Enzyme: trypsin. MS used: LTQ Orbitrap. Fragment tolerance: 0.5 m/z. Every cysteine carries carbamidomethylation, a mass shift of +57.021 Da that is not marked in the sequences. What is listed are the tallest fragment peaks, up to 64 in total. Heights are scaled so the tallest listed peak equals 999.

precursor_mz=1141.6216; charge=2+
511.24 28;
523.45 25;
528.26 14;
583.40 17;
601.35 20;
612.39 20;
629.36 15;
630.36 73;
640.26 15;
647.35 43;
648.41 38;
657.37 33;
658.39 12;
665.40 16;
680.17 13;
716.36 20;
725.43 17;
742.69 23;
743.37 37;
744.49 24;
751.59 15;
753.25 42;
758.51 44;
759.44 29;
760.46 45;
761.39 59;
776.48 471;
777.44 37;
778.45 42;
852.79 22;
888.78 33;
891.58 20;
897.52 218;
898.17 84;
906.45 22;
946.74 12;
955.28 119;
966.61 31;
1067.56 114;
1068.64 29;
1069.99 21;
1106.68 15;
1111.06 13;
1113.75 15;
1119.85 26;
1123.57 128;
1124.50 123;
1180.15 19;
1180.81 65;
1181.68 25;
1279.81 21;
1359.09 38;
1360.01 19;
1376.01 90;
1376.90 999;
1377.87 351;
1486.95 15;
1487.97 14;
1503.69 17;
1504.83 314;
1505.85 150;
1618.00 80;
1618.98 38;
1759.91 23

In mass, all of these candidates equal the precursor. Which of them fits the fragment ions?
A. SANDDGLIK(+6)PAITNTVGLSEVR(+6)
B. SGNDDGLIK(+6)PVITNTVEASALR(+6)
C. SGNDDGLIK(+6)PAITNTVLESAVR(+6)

Candidate B: SGNDDGLIK(+6)PVITNTVEASALR(+6).

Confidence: almost certain, 99%
Labelled peaks:
  523.45 y5+
  751.59 y7+
  852.79 y8+
  966.61 y9+
  1067.56 y10+
  1180.81 y11+
  1279.81 y12+
  1376.90 y13+
  897.52 y17++
  955.28 y18++
  906.45 b9+
  1759.91 b17+
  1068.64 y10+ M+1
  1181.68 y11+ M+1
  1377.87 y13+ M+1